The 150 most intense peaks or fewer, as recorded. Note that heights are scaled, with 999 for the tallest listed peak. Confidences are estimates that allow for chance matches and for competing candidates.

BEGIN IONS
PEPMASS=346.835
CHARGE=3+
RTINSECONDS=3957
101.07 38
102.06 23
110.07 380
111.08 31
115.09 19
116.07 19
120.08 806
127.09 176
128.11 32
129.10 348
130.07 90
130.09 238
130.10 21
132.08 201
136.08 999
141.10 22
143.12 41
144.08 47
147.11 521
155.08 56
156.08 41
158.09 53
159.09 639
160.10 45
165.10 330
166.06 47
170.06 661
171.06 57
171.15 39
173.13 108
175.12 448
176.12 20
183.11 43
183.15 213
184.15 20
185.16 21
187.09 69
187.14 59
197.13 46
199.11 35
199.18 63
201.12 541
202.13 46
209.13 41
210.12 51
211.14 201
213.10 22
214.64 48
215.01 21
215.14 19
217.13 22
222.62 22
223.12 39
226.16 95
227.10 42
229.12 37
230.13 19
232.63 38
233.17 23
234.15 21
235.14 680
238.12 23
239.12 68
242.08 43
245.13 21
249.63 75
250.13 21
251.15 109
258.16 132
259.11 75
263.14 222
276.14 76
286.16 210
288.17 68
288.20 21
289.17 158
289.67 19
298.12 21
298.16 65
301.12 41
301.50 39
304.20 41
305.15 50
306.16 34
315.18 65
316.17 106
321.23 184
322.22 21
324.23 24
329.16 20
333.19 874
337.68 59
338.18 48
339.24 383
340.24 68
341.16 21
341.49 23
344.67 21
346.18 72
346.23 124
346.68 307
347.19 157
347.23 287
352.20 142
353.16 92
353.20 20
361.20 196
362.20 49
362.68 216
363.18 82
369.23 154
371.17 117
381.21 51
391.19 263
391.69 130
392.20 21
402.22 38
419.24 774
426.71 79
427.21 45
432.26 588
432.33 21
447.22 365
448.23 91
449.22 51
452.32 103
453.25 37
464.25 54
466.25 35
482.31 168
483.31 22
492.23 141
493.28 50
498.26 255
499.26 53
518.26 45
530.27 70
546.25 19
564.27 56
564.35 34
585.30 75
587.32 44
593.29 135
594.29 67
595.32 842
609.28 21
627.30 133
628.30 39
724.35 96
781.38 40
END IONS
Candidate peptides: {"WAGPEHWR": "99%"}
Molecular formula: C49H63N15O11
Calculated mass: 1037.4831 Da
Matched intensity: 18%
Cleavages seen: 7 of 7
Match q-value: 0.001
Protein: Condensin complex subunit 2 (NCAPH, A0A8V0ZAJ5)
Position in protein: 420-427
Observed mass: 1037.483 Da
Termini: one end was not made by the enzyme
Stretches of unproven order: none
Ion assignments:
  175.12 y1
  361.20 y2
  498.26 y3
  249.63 y3^2
  627.30 y4
  724.35 y5
  362.68 y5^2
  781.38 y6
  391.19 y6^2
  426.71 y7^2
  158.09 y1-NH3
  305.15 y4-H2O^2
  230.13 a2
  341.16 p-NH3^3
  102.06 immonium E
  110.07 immonium H
  159.09 immonium W
  111.08 immonium H M+1
  160.10 immonium W M+1
  176.12 y1 M+1
  250.13 y3^2 M+1
  341.49 p-NH3^3 M+1
  362.20 y2 M+1
  363.18 y5^2 M+1
  391.69 y6^2 M+1
  392.20 y6^2 M+2
  427.21 y7^2 M+1
  499.26 y3 M+1
  628.30 y4 M+1

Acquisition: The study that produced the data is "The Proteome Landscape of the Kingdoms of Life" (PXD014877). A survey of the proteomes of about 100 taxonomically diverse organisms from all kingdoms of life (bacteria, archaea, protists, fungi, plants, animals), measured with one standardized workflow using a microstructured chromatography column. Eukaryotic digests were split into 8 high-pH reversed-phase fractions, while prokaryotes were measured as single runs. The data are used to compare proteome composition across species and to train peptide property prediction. Conditions of this sample: organism: Gallus gallus; fraction: high-pH fraction 7. Digested with trypsin. Note that the data were acquired on Q Exactive with HCD fragmentation.